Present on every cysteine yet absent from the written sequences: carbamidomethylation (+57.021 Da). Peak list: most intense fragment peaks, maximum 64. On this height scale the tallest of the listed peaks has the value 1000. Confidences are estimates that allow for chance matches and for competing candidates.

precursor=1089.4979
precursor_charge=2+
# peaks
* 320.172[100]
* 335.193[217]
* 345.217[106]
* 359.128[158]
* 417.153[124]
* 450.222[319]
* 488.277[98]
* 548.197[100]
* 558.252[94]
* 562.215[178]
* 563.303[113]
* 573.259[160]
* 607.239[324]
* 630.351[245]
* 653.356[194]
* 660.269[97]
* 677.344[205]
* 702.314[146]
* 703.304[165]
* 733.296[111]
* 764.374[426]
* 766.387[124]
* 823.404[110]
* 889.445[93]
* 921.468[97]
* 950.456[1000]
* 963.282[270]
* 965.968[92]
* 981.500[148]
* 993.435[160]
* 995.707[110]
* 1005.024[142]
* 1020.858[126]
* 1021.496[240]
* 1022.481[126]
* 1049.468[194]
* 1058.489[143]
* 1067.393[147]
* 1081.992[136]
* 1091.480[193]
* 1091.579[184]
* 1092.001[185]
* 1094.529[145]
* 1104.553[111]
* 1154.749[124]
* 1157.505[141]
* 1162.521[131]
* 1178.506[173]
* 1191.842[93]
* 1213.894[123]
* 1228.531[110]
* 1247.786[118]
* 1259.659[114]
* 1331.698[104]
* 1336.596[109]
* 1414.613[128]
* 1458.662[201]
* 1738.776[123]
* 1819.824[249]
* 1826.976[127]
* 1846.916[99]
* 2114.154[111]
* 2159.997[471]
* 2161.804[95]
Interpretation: GETAM[+15.9949]TIN[-17.0265]GPWAWSNIDTSK (0.70)
Peak annotations:
- y3, 335.193
- y4, 450.222
- y5, 563.303
- y6, 677.344
- y7, 764.374
- y8, 950.456
- y9, 1021.496
- y13, 1458.662
- y16, 1819.824
- b6, 607.239
- b11, 1157.505
- b12, 1228.531
- b13, 1414.613
- b7-H2O, 702.314

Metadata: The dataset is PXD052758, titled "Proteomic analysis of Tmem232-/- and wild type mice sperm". The sample was prepared from Mus musculus. Sample conditions: material: sperm from caudal epididymis; time: 8 weeks old; multiplexed genotypes: Tmem232 knockout and wild type. Cleavage enzyme: trypsin. Mass spectrometer used: timsTOF Pro. Charge deconvolution was applied to those fragments whose charge was readable.